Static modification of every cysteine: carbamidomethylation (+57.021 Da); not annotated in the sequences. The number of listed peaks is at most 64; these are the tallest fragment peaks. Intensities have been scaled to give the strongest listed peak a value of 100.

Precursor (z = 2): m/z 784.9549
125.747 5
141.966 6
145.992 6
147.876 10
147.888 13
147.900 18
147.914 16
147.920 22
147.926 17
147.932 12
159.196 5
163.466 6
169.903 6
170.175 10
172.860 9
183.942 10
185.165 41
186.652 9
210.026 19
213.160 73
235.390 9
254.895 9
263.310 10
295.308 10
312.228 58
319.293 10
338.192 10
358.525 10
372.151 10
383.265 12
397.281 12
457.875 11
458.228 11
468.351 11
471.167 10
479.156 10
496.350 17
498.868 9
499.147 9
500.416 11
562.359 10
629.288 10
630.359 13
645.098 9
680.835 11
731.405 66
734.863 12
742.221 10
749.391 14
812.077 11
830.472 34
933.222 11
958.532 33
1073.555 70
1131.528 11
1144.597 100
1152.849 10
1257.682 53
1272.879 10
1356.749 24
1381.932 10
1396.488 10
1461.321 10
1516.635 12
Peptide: LVVLADQVTELVNR [firm, 99%]
Formula: C69H121N19O22; Calculated monoisotopic mass: 1567.8934 Da; Error: +1.2 ppm; Explained intensity: 54%; Backbone bonds with an ion: 8 of 13; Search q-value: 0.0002; Organism: Dehalococcoides mccartyi; Residues the ladder does not order: L1-V2, E10-R14
Fragment annotation: [(1144.597, "y10"), (213.160, "b2"), (1073.555, "y9"), (731.405, "y6"), (312.228, "b3"), (1257.682, "y11"), (185.165, "a2"), (830.472, "y7"), (958.532, "y8"), (1356.749, "y12"), (496.350, "b5"), (630.359, "y5"), (383.265, "int. VVLA"), (468.351, "a5"), (458.228, "int. QVTE")]

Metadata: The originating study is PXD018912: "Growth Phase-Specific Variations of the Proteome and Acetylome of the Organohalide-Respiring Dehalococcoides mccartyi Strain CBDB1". Sample origin: Dehalococcoides mccartyi CBDB1. Conditions of this sample: strain: CBDB1; material: cells; medium: carbonate-buffered synthetic medium with acetate, hydrogen and 1,2,3-trichlorobenzene. Digestion enzyme: trypsin.